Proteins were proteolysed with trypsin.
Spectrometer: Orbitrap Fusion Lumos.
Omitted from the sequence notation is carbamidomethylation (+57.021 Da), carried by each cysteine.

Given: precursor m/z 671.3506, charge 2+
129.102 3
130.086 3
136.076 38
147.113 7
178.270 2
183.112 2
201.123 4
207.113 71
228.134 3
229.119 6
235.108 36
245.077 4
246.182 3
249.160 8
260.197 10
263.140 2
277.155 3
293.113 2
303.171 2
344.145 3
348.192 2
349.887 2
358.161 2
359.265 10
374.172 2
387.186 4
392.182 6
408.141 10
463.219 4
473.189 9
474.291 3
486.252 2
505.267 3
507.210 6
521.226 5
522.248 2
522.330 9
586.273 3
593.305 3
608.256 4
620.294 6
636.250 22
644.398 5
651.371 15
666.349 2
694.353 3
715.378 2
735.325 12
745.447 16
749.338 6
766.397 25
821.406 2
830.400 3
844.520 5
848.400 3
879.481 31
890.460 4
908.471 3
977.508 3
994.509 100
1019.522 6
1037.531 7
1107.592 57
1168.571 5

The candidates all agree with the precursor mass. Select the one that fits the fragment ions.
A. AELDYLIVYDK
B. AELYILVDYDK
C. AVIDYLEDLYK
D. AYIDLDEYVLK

Candidate D, AYIDLDEYVLK. Matched b and y ions per candidate: 1 for A, 1 for B, 1 for C and 12 for D.

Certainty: 0.99
Fragment annotation:
ion	m/z
y1+	147.113
y2+	260.197
y3+	359.265
y4+	522.330
y5+	651.371
y6+	766.397
y7+	879.481
y8+	994.509
y9+	1107.592
b2+	235.108
b3+	348.192
b4+	463.219
y1-H2O+	129.102
y1-NH3+	130.086
a2+	207.113
int(ID-CO)	201.123
int(ID)	229.119
int(DE)	245.077
int(YI-CO)	249.160
int(YV)	263.140
int(YI)	277.155
int(EY)	293.113
int(DLD)	344.145
int(LDE)	358.161
int(YID)	392.182
int(DEY)	408.141
int(DLDE)	473.189
int(YIDL)	505.267
int(DEYV)	507.210
int(LDEY)	521.226
imm. Y	136.076